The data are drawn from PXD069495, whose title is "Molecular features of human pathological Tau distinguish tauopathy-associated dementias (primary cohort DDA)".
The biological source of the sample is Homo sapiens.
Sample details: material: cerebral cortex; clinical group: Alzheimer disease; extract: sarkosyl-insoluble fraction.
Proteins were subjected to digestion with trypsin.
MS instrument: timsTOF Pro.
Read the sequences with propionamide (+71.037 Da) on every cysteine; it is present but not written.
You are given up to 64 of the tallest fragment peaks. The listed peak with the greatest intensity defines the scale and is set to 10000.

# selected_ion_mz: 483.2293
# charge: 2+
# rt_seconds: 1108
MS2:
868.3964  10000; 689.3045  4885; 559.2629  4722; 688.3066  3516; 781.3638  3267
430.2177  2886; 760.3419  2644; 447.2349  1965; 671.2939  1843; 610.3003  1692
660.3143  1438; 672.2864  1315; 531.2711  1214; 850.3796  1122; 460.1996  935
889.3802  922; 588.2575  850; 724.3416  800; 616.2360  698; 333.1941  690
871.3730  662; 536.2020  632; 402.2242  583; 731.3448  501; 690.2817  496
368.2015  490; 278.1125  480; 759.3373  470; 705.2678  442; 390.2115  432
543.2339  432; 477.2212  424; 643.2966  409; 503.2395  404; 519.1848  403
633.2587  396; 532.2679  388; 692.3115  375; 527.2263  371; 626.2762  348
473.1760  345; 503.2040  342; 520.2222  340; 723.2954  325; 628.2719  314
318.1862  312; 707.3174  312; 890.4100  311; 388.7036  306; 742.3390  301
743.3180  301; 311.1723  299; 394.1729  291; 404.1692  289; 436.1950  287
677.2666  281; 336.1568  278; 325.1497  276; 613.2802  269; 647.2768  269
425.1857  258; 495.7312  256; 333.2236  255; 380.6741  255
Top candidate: PSGNYGGWK
ID confidence: confident
Could also be: none
Chemical formula: C44H60N12O13 | Precursor mass error: +3.9 ppm | Share of listed intensity explained: 34% | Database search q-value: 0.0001 | Observed mass: 964.444 Da | Cleavage: one end was not made by the enzyme | Residues whose order the peaks leave open: W8-K9
Assigned peaks: internal-YGG 278.1125 | y2 333.1941 | y3 390.2115 | y4 447.2349 | y5 610.3003 | b7-NH3 616.2360 | b7 633.2587 | y6-NH3 707.3174 | y6 724.3416 | y7 781.3638 | y8-H2O 850.3796 | y8 868.3964